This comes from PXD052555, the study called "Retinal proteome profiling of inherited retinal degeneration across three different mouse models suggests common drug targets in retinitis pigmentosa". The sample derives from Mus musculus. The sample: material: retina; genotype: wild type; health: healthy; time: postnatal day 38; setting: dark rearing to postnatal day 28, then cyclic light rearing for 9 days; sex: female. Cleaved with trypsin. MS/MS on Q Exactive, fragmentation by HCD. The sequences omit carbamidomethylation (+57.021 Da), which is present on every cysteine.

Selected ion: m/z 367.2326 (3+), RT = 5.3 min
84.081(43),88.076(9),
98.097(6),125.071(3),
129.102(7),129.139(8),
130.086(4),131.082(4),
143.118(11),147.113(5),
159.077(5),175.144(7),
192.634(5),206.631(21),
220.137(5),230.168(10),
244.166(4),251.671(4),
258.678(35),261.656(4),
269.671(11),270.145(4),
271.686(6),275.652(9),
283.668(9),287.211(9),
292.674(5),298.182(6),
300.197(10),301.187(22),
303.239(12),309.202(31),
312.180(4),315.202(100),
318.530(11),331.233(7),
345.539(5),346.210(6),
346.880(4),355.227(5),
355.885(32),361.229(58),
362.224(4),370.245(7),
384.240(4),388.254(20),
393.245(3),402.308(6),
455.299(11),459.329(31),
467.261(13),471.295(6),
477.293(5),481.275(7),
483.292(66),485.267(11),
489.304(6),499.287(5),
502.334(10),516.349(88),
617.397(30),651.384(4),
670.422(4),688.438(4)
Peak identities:
516.349 y5
361.229 p-H2O+++
84.081 imm(K-NH3)
258.678 y5++
459.329 y4
230.168 y4++
283.668 b5-H2O++
129.102 y1-H2O
370.245 int. GALK
477.293 b9++
147.113 y1
292.674 b5++
130.086 y1-NH3
312.180 b6-H2O++
Leading candidate: NKEVLGALKK - 0.30; or something unlisted - 0.70